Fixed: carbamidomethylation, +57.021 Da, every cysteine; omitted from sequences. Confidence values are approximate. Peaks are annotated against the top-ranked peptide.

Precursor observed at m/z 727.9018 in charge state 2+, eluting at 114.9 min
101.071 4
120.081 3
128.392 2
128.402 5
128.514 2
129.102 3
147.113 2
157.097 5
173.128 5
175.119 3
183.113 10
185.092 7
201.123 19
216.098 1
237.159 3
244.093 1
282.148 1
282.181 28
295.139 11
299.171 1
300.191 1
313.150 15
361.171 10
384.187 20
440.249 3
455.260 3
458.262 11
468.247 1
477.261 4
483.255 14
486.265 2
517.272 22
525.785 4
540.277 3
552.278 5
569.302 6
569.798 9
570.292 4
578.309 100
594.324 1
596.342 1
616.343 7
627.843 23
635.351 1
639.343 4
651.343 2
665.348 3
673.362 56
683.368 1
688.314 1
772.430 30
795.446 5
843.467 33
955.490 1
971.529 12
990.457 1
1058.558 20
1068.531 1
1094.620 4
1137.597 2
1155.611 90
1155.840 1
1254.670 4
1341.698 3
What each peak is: 361.171 is y4, 517.272 is y5, 616.343 is y6, 673.362 is y7, 772.430 is y8, 843.467 is y9, 971.529 is y10, 486.265 is y10++, 1058.558 is y11, 1155.611 is y12, 578.309 is y12++, 1254.670 is y13, 627.843 is y13++, 1341.698 is y14, 201.123 is b2, 300.191 is b3, 683.368 is b7, 1094.620 is b11, 596.342 is b12++, 477.261 is y10-H2O++, 1137.597 is y12-H2O, 569.302 is y12-H2O++, 569.798 is y12-NH3++, 183.113 is b2-H2O, 282.181 is b3-H2O, 594.324 is b6-H2O, 173.128 is a2, 129.102 is int. VG-CO, 157.097 is int. VG, 185.092 is int. PS, 216.098 is int. SQ, 295.139 is int. PSQ-H2O, 299.171 is int. QAV, 313.150 is int. PSQ, 384.187 is int. PSQA, 483.255 is int. PSQAV, 540.277 is int. PSQAVG, 101.071 is imm. Q
Peptide: ISVPSQAVGVRPSAS [confident, 99%]
Modified residues: none
Precursor mass error: +0.1 ppm
Matched intensity: 89%
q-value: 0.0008
Observed mass: 1453.789 Da
Peptide ends: one end was not made by the enzyme
Order taken from the database: S13-S15

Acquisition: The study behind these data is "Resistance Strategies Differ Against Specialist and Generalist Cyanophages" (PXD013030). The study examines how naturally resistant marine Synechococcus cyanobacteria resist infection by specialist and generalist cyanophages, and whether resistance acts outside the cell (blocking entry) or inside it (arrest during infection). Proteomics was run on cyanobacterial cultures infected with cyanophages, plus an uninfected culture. The sample: organism: Synechococcus; treatment: cyanophage infection. The peptides result from digestion with trypsin. Note that the data were acquired on Q Exactive with HCD fragmentation.